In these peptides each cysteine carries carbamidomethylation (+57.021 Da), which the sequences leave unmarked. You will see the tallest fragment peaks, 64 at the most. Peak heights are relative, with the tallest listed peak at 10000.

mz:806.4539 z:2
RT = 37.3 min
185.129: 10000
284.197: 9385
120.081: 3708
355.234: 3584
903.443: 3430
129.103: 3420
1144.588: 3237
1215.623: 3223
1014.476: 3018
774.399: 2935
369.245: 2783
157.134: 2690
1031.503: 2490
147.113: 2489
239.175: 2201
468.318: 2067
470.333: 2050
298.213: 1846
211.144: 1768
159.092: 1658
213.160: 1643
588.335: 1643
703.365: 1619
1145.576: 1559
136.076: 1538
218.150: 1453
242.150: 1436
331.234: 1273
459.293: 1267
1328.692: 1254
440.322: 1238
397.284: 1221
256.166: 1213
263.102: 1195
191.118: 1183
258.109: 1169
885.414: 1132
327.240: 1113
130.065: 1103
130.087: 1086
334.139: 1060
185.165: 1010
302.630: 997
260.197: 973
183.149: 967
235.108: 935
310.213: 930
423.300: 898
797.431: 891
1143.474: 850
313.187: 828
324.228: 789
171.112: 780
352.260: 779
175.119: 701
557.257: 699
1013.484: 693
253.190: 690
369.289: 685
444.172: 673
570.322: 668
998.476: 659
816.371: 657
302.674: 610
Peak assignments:
mz,ion
147.113,y1
218.150,y2
331.234,y3
459.293,y4
588.335,y5
703.365,y6
774.399,y7
903.443,y8
1031.503,y9
1144.588,y10
1215.623,y11
185.129,b2
284.197,b3
397.284,b4
468.318,b5
129.103,y1-H2O
130.087,y1-NH3
570.322,y5-H2O
1013.484,y9-H2O
1014.476,y9-NH3
157.134,a2
369.289,a4
440.322,a5
171.112,internal AV
185.165,internal VL-CO
213.160,internal VL
242.150,internal LQ
258.109,internal QE
298.213,internal LAL
313.187,internal ALQ
355.234,internal AVLA
444.172,internal QEAD
Possible sequences:
1. LAVLALQEADEQLAK, 99%
Mods: none
Formula: C71H122N18O24
Calculated mass: 1610.8879 Da
Precursor mass error: +3.3 ppm
Intensity explained: 65%
Backbone bonds with an ion: 13 of 14
From protein: Signal recognition particle subunit SRP68 (EmuJ_000462800, A0A068XYV3)
Protein positions: 269-283
Neutral mass: 1610.893 Da
Likely also present: DFALTHMPDDPLIK (2+), giving y2 260.197, b2 263.102, b3 334.139, y4 470.333, b7 816.371, b10 1143.474

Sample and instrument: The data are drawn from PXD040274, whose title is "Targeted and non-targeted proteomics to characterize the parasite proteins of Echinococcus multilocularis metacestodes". Derived from Echinococcus multilocularis. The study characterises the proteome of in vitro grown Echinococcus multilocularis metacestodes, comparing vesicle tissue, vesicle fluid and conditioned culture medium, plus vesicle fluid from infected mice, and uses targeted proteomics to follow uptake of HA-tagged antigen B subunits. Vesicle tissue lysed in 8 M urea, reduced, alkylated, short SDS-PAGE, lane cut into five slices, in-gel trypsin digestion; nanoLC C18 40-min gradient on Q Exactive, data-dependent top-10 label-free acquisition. Digestion: trypsin. Fragmentation = HCD.